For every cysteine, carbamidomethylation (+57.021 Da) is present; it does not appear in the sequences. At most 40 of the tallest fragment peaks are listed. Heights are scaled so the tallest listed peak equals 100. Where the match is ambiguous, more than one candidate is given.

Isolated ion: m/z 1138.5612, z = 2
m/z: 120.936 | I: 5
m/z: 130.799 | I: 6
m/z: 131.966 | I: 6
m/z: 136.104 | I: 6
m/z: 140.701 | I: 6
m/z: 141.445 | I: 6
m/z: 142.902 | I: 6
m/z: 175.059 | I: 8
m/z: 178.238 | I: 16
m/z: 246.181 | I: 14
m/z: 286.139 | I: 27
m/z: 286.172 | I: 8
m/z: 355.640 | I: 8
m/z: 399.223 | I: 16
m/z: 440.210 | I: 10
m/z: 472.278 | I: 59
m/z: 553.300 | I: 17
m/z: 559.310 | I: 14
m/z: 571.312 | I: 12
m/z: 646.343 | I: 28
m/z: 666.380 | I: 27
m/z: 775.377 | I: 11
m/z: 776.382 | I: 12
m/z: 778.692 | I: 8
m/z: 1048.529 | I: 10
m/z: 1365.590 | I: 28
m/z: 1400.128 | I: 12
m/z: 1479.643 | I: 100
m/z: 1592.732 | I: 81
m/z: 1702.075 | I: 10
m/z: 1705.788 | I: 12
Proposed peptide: GLDLATLLNSDDSSVESSPEVK
Certainty: very strong
Chemical formula: C95H158N24O40 | Explained intensity: 77% | Bond coverage: 12 of 21 | Protein's organism: Trichoplusia ni | Residues the ladder does not order: G1-D3, A5-T6, S10-D12, S13-V15, P19-E20, V21-K22
Labelled peaks: {"246.181": "y(2)", "286.139": "b(3)", "399.223": "b(4)", "472.278": "y(4)", "553.300": "b(6)-H2O", "559.310": "y(5)", "571.312": "b(6)", "646.343": "y(6)", "666.380": "b(7)-H2O", "775.377": "y(7)", "1048.529": "y(10)", "1365.590": "y(13)", "1479.643": "y(14)", "1592.732": "y(15)", "1705.788": "y(16)"}

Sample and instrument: The study's record names Spodoptera frugiperda and Trichoplusia ni. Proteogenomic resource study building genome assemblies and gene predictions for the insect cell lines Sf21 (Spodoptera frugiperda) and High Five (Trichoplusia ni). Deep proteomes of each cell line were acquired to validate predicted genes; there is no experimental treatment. Recorded for this sample: strain: High Five; material: cells; extract: tryptic peptides, high pH reversed-phase prefractionated; method: MaxQuant Andromeda peak list, HCD FTMS. Proteins were proteolysed with trypsin. Note that fragments of known charge are reported as if singly charged.